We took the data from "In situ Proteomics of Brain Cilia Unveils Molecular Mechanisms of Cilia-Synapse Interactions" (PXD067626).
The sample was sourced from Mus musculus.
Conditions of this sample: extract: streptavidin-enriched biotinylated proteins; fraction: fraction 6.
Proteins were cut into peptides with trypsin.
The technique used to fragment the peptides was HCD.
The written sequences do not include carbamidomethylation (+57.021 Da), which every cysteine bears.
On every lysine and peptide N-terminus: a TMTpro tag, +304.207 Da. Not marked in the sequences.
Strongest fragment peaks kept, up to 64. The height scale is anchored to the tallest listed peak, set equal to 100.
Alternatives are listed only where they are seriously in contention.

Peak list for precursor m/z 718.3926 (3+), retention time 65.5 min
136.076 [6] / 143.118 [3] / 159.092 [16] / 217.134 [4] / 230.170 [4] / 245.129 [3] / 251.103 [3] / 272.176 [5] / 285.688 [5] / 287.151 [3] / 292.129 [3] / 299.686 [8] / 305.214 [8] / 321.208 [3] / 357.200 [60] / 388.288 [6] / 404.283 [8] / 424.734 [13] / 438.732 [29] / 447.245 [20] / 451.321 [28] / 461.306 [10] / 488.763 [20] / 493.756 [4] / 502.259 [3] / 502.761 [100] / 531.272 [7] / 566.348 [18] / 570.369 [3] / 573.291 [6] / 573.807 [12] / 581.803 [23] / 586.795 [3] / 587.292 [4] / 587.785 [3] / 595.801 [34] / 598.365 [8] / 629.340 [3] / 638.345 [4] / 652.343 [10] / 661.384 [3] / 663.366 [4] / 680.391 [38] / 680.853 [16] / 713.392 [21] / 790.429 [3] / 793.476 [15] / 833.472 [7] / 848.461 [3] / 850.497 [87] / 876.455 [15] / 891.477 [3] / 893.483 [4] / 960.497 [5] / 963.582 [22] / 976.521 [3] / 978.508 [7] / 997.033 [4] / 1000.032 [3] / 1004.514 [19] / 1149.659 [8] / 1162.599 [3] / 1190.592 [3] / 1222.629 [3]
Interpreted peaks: y1 +K = 451.32, y2 +D = 566.35, y3 +N = 680.39, y4 +L = 793.48, y5 +G = 850.50, y6 +I = 963.58, y7 +W = 1149.66, b1 +V = 404.28, b2 +G = 461.31, b3 +H = 598.37, b3++ = 299.69, b4 +D = 713.39, b4++ = 357.20, b5 +Y = 876.46, b5++ = 438.73, b6 +Q = 1004.51, b6++ = 502.76, b7 +W = 1190.59, b7++ = 595.80, b8++ +I = 652.34, b9++ +G = 680.85, y3-NH3 = 663.37, y5-NH3 = 833.47, b6-H2O++ = 493.76, b7-H2O++ = 586.80, b7-NH3++ = 587.29, a3 = 570.37, a5 = 848.46, a6 = 976.52, a7 = 1162.60, YQ internal = 292.13, Imm-Y = 136.08, Imm-W = 159.09, tag ion = 305.21
Peptide call: VGHDYQWIGLNDK
Reliability: 0.99
Runners-up: none in contention
Formula: C86[13C]14H151N21[15N]4O27; Calculated mass: 2152.1562 Da; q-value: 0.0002; Protein: Versican core protein (Vcan, Q62059); Location: 3181-3193; Organism: Mus musculus; Stretches of unproven order: none